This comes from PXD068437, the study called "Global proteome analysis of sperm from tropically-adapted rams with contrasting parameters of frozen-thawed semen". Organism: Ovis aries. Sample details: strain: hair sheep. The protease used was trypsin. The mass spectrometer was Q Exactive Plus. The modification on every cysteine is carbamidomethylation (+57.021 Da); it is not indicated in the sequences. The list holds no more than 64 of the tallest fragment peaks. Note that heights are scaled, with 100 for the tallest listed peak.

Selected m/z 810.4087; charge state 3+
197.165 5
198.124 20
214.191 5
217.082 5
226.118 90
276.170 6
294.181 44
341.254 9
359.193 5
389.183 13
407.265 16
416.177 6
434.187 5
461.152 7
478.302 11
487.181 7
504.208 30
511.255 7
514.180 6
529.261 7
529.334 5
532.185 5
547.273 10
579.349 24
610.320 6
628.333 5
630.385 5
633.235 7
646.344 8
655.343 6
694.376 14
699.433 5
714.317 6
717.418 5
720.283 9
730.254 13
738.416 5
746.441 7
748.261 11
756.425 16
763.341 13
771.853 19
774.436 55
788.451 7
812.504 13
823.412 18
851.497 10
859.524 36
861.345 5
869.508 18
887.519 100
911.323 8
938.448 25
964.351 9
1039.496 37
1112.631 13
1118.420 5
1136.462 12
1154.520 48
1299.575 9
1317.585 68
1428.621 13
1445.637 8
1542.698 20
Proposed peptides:
#1 KIVSTTSGIPQYDTDEDTAIFK | high
Formula: C107H169N25O39
Intensity explained: 81%
Bond coverage: 17 of 21
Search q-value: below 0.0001
Observed mass: 2428.204 Da
Ions assigned:
197.165 5 unknown
198.124 20 PQ-CO internal
214.191 5 a2
217.082 5 DT internal
226.118 90 PQ internal
276.170 6 y2-H2O
294.181 44 y2
341.254 9 b3
359.193 5 TSGI internal
389.183 13 PQY internal
407.265 16 y3
416.177 6 unknown
434.187 5 unknown
461.152 7 DTDE internal
478.302 11 y4
487.181 7 unknown
504.208 30 PQYD internal
511.255 7 unknown
514.180 6 unknown
529.261 7 unknown
529.334 5 b5
532.185 5 unknown
547.273 10 unknown
579.349 24 y5
610.320 6 unknown
628.333 5 unknown
630.385 5 b6
633.235 7 unknown
646.344 8 unknown
655.343 6 unknown
694.376 14 y6
699.433 5 unknown
714.317 6 y12-H2O^2
717.418 5 b7
720.283 9 PQYDTD internal
730.254 13 unknown
738.416 5 unknown
746.441 7 a8
748.261 11 unknown
756.425 16 b8-H2O
763.341 13 y13-NH3^2
771.853 19 y13^2
774.436 55 b8
788.451 7 unknown
812.504 13 unknown
823.412 18 y7
851.497 10 unknown
859.524 36 a9
861.345 5 unknown
869.508 18 b9-H2O
887.519 100 b9
911.323 8 unknown
938.448 25 y8
964.351 9 unknown
1039.496 37 y9
1112.631 13 b11
1118.420 5 unknown
1136.462 12 unknown
1154.520 48 y10
1299.575 9 y11-H2O
1317.585 68 y11
1428.621 13 y12-NH3
1445.637 8 y12
1542.698 20 y13